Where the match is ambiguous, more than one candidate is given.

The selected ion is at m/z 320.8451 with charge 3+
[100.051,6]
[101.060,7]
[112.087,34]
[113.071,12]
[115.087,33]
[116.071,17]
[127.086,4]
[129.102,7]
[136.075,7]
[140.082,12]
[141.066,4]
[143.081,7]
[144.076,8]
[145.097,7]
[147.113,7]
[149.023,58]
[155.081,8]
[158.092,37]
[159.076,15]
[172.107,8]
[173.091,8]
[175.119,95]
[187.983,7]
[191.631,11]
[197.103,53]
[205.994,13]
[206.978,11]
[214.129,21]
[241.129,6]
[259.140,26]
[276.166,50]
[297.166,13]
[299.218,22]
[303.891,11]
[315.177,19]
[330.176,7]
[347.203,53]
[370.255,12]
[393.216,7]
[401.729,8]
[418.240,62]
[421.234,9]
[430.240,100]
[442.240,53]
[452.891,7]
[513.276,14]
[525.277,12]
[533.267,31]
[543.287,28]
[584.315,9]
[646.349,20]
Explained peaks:
175.119,y1+ +R
276.166,y2+ +T
347.203,y3+ +A
418.240,y4+ +A
533.267,y5+ +D
646.349,y6+ +I
401.729,y7++ +R
430.240,y8++ +G
159.076,b2+ +TG
315.177,b3+ +R
158.092,b3++
543.287,b5+ +ID
259.140,y2-NH3+
330.176,y3-NH3+
393.216,y7-NH3++
421.234,y8-H2O++
141.066,b2-H2O+
297.166,b3-H2O+
525.277,b5-H2O+
115.087,internal-AA-CO
143.081,internal-AA
145.097,internal-AT-CO
155.081,internal-AT-H2O
173.091,internal-AT
214.129,internal-GR
442.240,internal-GRID
112.087,immonium R-NH3
Plausible peptides:
- TGRIDAATR	99%
Mods: none
Formula: C38H69N15O14
Error: -1.4 ppm
Cleavages seen: 8 of 8
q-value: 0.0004
Protein: Fibrinogen gamma chain (FGG, F6W2Y1)
Residues: 102-110
Organism: Equus caballus

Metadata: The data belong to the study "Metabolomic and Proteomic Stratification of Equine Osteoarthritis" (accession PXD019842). The sample was taken from Equus caballus. Conditions of this sample: material: synovial fluid; extract: ProteoMiner depleted. Digest: trypsin. Data were collected on Q Exactive.